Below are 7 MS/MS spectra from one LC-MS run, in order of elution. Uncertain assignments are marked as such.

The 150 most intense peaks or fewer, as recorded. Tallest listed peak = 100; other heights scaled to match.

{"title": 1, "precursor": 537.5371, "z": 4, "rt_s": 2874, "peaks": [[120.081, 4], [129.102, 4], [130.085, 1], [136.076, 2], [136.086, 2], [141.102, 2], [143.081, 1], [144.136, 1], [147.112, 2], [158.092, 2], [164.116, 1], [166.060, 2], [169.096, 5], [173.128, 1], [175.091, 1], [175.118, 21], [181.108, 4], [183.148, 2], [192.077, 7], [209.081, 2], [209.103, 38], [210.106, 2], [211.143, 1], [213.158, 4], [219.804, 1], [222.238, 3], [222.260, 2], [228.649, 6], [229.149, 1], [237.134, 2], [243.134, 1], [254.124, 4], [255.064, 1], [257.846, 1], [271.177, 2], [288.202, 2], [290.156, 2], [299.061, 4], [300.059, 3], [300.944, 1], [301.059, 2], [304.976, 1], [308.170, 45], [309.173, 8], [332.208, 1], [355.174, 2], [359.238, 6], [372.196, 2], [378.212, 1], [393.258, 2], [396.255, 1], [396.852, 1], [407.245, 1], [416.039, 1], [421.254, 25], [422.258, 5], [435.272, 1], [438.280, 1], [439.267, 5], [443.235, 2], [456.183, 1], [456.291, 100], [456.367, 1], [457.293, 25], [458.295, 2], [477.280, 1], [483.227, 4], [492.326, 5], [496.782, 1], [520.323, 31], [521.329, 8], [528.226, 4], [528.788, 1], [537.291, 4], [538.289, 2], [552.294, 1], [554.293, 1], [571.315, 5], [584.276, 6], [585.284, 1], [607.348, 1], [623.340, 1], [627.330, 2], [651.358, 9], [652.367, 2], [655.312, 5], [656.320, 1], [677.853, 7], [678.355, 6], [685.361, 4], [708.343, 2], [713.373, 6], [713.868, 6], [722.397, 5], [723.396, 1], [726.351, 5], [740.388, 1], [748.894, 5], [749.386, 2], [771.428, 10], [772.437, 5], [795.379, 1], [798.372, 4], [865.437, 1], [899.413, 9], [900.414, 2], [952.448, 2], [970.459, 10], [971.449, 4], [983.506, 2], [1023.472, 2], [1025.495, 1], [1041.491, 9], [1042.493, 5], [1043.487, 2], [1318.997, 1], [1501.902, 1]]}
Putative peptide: AHVIVMAATNRPN[+0.9840]SIDPALR (85%); else AHVIVMAATN[+0.9840]RPNSIDPALR (10%)
Localization is not certain.
Interpreted peaks for the leading candidate:
- int(PA-CO), 141.102
- int(AA), 143.081
- y(1)-NH3, 158.092
- int(PA), 169.096
- y(1), 175.118
- a(2), 181.108
- b(2), 209.103
- b(2) isotope, 210.106
- int(VI), 213.158
- y(4)++, 228.649
- y(4)++ isotope, 229.149
- int(HV), 237.134
- y(2)-NH3, 271.177
- y(2), 288.202
- b(3)-H2O, 290.156
- b(3), 308.170
- b(3) isotope, 309.173
- y(3), 359.238
- int(TNR), 372.196
- a(4), 393.258
- b(4), 421.254
- b(4) isotope, 422.258
- y(4)-H2O, 438.280
- y(4)-NH3, 439.267
- int(ATNR), 443.235
- y(4), 456.291
- y(4) isotope, 457.293
- y(4) 2nd isotope, 458.295
- int(NRPN[+0.9840]), 483.227
- a(5), 492.326
- b(5), 520.323
- b(5) isotope, 521.329
- int(PN[+0.9840]SID), 528.226
- y(5)-NH3, 554.293
- y(5), 571.315
- y(11)++, 627.330
- b(6), 651.358
- b(6) isotope, 652.367
- y(12)++, 677.853
- y(12)++ isotope, 678.355
- y(13)++, 713.373
- y(13)++ isotope, 713.868
- b(7), 722.397
- b(7) isotope, 723.396
- y(14)++, 748.894
- y(7), 771.428
- y(7) isotope, 772.437
- y(9), 983.506

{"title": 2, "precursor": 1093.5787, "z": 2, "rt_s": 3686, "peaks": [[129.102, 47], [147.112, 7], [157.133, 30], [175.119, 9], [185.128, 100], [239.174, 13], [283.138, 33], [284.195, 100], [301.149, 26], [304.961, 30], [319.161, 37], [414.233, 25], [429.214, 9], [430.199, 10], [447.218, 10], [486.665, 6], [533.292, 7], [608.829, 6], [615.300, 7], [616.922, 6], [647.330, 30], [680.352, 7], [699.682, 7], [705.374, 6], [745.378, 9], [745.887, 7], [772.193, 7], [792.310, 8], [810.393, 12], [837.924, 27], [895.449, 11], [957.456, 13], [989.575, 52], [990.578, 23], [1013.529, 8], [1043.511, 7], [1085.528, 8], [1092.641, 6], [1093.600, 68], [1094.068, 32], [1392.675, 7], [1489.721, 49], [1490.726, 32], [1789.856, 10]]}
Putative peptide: ALVLN[+0.9840]GKPGHLQFYSLQGDK (90%)
Interpreted peaks:
- y(1)-H2O, 129.102
- y(1), 147.112
- a(2), 157.133
- b(2), 185.128
- b(3), 284.195
- y(3)-H2O, 301.149
- y(3), 319.161
- int(LN[+0.9840]GK), 414.233
- y(4)-H2O, 429.214
- y(4)-NH3, 430.199
- y(4), 447.218
- y(6), 647.330
- int(PGHLQF), 680.352
- y(13)++, 745.378
- y(7), 810.393
- y(15)++, 837.924
- y(16)++, 895.449
- y(8), 957.456
- y(9), 1085.528
- y(12), 1392.675
- y(13), 1489.721
- y(13) isotope, 1490.726
- y(16), 1789.856

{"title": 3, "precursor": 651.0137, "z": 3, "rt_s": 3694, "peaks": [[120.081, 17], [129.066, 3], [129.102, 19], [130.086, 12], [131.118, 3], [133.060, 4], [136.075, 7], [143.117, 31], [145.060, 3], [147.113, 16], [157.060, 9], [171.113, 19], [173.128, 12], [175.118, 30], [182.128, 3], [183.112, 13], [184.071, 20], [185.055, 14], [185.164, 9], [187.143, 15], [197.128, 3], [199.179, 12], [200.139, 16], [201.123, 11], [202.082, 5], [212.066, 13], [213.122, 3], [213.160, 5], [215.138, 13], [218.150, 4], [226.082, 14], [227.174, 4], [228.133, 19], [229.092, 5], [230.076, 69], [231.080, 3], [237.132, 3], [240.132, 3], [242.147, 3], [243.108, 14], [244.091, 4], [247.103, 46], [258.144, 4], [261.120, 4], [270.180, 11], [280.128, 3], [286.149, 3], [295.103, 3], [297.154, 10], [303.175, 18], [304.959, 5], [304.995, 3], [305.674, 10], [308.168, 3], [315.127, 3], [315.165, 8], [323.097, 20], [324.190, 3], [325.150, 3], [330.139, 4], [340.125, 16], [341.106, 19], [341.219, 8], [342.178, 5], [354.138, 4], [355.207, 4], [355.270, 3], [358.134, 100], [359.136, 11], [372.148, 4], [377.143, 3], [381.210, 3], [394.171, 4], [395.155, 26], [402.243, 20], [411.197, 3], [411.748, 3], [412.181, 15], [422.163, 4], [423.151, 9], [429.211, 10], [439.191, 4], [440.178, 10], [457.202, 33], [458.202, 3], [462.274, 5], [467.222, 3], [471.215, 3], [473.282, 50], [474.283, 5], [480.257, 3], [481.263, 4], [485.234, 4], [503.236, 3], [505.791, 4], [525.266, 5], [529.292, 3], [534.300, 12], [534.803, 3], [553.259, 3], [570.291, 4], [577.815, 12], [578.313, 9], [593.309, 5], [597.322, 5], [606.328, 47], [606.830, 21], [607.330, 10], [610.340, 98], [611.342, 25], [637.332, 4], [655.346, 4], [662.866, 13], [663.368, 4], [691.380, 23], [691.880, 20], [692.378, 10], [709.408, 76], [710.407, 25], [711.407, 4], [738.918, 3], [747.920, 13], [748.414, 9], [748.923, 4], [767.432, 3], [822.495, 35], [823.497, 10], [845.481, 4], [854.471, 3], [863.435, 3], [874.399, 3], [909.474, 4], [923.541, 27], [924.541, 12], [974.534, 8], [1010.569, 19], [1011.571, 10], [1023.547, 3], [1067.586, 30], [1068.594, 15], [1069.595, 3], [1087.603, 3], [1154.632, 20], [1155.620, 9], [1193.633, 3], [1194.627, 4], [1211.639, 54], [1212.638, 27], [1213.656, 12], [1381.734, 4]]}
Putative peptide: NN[+0.9840]QVLGIGSGSTIVHAVQR (55%); else N[+0.9840]NQVLGIGSGSTIVHAVQR (35%); else NNQ[+0.9840]VLGIGSGSTIVHAVQR (5%)
Localization is not certain.
Interpreted peaks for the leading candidate:
- int(LG-CO), 143.117
- int(GS), 145.060
- int(LG), 171.113
- y(1), 175.118
- int(VL-CO), 185.164
- int(TI-CO), 187.143
- int(TI-H2O), 197.128
- int(QV-CO), 200.139
- a(2), 202.082
- b(2)-H2O, 212.066
- int(VL), 213.160
- int(TI), 215.138
- int(QV), 228.133
- b(2), 230.076
- b(2) isotope, 231.080
- int(VH), 237.132
- int(IGS-H2O), 240.132
- int(N[+0.9840]Q), 244.091
- int(IGS), 258.144
- int(VLG), 270.180
- y(2)-NH3, 286.149
- y(2), 303.175
- y(5)++, 305.674
- int(VHA), 308.168
- int(GIGS), 315.165
- a(3), 330.139
- b(3)-H2O, 340.125
- b(3)-NH3, 341.106
- int(QVL), 341.219
- y(6)++, 355.207
- b(3), 358.134
- b(3) isotope, 359.136
- y(3), 402.243
- y(7)++, 411.748
- a(4), 429.211
- b(4)-H2O, 439.191
- b(4)-NH3, 440.178
- b(4), 457.202
- b(4) isotope, 458.202
- y(8)++, 462.274
- y(4), 473.282
- y(4) isotope, 474.283
- y(9)++, 505.791
- y(10)++, 534.300
- y(10)++ isotope, 534.803
- b(5)-NH3, 553.259
- b(5), 570.291
- y(11)++, 577.815
- y(11)++ isotope, 578.313
- y(5)-NH3, 593.309
- y(12)-H2O++, 597.322
- y(12)++, 606.328
- y(12)++ isotope, 606.830
- y(12)++ 2nd isotope, 607.330
- y(5), 610.340
- y(5) isotope, 611.342
- y(13)++, 662.866
- y(13)++ isotope, 663.368
- y(14)++, 691.380
- y(14)++ isotope, 691.880
- y(14)++ 2nd isotope, 692.378
- y(6), 709.408
- y(6) isotope, 710.407
- y(6) 2nd isotope, 711.407
- y(15)-H2O++, 738.918
- y(15)++, 747.920
- y(7), 822.495
- y(7) isotope, 823.497
- y(8), 923.541
- y(8) isotope, 924.541
- y(9), 1010.569
- y(9) isotope, 1011.571
- y(10), 1067.586
- y(10) isotope, 1068.594
- y(10) 2nd isotope, 1069.595
- y(11), 1154.632
- y(12)-H2O, 1193.633
- y(12)-NH3, 1194.627
- y(12), 1211.639
- y(12) isotope, 1212.638
- y(14), 1381.734

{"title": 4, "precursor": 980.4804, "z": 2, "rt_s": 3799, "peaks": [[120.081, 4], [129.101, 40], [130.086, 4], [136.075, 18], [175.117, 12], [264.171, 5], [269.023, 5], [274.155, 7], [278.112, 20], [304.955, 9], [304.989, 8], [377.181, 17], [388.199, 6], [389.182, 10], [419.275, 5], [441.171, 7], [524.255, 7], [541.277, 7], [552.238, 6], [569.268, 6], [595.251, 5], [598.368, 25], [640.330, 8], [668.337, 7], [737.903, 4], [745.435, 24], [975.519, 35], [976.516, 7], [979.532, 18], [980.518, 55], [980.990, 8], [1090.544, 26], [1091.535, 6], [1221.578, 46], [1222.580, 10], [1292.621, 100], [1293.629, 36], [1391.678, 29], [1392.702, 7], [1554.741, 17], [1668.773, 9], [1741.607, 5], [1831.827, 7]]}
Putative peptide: KYNYVAMDTEFPGVVAR (99%)
Interpreted peaks:
- imm. F, 120.081
- imm. Y, 136.075
- y(1), 175.117
- a(2), 264.171
- b(2)-H2O, 274.155
- int(YN), 278.112
- int(NYV), 377.181
- b(3)-H2O, 388.199
- b(3)-NH3, 389.182
- int(YNY), 441.171
- a(4), 541.277
- b(4)-NH3, 552.238
- b(4), 569.268
- y(6), 598.368
- b(5), 668.337
- y(7), 745.435
- y(9), 975.519
- y(9) isotope, 976.516
- y(10), 1090.544
- y(11), 1221.578
- y(11) isotope, 1222.580
- y(12), 1292.621
- y(12) isotope, 1293.629
- y(13), 1391.678
- y(14), 1554.741
- y(15), 1668.773
- y(16), 1831.827

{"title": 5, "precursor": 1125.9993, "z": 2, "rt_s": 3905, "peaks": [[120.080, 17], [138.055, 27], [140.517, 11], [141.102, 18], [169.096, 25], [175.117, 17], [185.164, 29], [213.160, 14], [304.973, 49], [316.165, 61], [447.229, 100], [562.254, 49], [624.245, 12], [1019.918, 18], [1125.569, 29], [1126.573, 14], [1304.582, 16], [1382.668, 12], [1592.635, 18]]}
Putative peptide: VIPAFMC[+57.0215]QAGDFTNHN[+0.9840]GTGGR (90%)
Interpreted peaks:
- imm. F, 120.080
- int(PA-CO), 141.102
- int(PA), 169.096
- y(1), 175.117
- a(2), 185.164
- b(2), 213.160
- int(PAF), 316.165
- y(5), 447.229
- y(6), 562.254
- y(19)++, 1019.918
- y(15), 1592.635

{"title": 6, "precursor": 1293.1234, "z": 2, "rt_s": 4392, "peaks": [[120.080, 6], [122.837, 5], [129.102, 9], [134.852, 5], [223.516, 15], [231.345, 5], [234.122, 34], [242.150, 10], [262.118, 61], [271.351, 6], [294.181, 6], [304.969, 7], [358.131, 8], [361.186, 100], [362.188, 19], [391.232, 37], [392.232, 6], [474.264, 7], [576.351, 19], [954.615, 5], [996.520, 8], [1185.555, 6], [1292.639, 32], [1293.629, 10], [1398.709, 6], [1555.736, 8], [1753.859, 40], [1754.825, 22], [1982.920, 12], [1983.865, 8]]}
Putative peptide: NFVIQGGDPTGTGTGGESFWGKPFK picked at isotope +1 (90%)
Interpreted peaks:
- imm. F, 120.080
- y(1)-H2O, 129.102
- a(2), 234.122
- int(IQ), 242.150
- b(2), 262.118
- y(2), 294.181
- b(3), 361.186
- b(3) isotope, 362.188
- y(3), 391.232
- y(3) isotope, 392.232
- b(4), 474.264
- y(5), 576.351
- y(8), 996.520
- y(15), 1555.736
- y(17), 1753.859
- y(20), 1982.920

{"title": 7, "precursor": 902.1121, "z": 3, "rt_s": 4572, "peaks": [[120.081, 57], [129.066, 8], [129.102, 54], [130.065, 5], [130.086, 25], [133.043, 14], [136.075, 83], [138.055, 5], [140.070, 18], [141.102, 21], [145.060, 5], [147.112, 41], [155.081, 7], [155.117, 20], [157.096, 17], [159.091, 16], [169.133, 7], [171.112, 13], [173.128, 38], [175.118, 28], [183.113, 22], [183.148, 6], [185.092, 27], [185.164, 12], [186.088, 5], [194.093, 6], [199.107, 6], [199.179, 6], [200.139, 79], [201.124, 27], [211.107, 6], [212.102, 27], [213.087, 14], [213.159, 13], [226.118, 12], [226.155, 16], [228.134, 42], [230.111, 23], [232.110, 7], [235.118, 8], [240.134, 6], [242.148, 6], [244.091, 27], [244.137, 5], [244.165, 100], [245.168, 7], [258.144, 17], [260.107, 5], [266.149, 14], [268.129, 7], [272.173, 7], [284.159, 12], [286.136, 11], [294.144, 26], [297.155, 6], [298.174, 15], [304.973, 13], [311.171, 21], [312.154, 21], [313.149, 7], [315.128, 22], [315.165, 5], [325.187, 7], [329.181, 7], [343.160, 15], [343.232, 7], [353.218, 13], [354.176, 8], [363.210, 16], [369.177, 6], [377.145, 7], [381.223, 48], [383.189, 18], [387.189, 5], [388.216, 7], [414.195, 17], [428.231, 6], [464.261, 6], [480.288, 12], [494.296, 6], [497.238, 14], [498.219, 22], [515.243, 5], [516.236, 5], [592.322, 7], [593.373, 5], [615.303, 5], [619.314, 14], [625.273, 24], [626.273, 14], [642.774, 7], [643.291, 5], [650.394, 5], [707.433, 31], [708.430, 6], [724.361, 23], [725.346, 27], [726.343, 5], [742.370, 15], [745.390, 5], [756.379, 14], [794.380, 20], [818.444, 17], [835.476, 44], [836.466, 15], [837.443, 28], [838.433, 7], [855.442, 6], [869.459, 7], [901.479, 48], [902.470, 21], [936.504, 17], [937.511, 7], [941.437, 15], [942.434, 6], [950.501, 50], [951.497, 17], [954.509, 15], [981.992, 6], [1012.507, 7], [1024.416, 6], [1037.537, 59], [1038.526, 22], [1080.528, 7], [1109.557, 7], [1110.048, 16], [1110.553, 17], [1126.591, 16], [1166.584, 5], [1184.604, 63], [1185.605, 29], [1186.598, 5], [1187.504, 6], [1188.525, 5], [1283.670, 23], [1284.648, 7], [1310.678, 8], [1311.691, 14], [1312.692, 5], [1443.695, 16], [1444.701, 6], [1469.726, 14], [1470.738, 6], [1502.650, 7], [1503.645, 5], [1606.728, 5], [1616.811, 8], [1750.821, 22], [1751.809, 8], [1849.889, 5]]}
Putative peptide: QTVADQVLVGSYC[+57.0215]VFSN[+0.9840]QGGLVHPK (98%)
Interpreted peaks:
- imm. F, 120.081
- y(1)-H2O, 129.102
- y(1)-NH3, 130.086
- imm. C(cam), 133.043
- imm. Y, 136.075
- int(GS), 145.060
- y(1), 147.112
- int(VG), 157.096
- int(VA), 171.112
- int(TV-CO), 173.128
- int(TV-H2O), 183.113
- int(VL-CO), 185.164
- int(QG), 186.088
- int(QV-CO), 200.139
- int(TV), 201.124
- b(2)-H2O, 212.102
- b(2)-NH3, 213.087
- int(VL), 213.159
- y(2)-H2O, 226.155
- int(QV), 228.134
- b(2), 230.111
- int(C[+57.0215]V-CO), 232.110
- int(HP), 235.118
- int(DQ), 244.091
- y(2), 244.165
- y(2) isotope, 245.168
- int(C[+57.0215]V), 260.107
- b(3)-H2O, 311.171
- b(3)-NH3, 312.154
- int(ADQ), 315.128
- b(3), 329.181
- int(DQV), 343.160
- y(3)-H2O, 363.210
- y(3), 381.223
- b(4)-NH3, 383.189
- int(VADQ), 414.195
- y(4), 480.288
- b(5)-H2O, 497.238
- b(5)-NH3, 498.219
- b(5), 515.243
- y(5), 593.373
- y(6), 650.394
- b(7)-H2O, 724.361
- b(7)-NH3, 725.346
- b(7)-NH3 isotope, 726.343
- b(7), 742.370
- y(8)-NH3, 818.444
- y(8), 835.476
- b(8)-H2O, 837.443
- b(8)-NH3, 838.433
- b(8), 855.442
- b(9)-H2O, 936.504
- b(9)-H2O isotope, 937.511
- y(9), 950.501
- y(9) isotope, 951.497
- b(9), 954.509
- y(18)++, 981.992
- y(10), 1037.537
- y(11)-H2O, 1166.584
- y(11), 1184.604
- y(11) isotope, 1185.605
- y(11) 2nd isotope, 1186.598
- y(12), 1283.670
- y(13), 1443.695
- y(13) isotope, 1444.701
- y(16), 1750.821
- y(17), 1849.889

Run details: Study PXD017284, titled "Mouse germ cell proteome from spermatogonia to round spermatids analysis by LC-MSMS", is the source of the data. Organism(s): Mus musculus. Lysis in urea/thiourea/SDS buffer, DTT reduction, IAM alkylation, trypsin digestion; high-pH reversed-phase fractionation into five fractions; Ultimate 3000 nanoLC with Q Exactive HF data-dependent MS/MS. Sample details: material: male germ cells; fraction: fraction 4. Digestion protease: trypsin. Spectra were acquired by HCD fragmentation; the instrument was Q Exactive HF.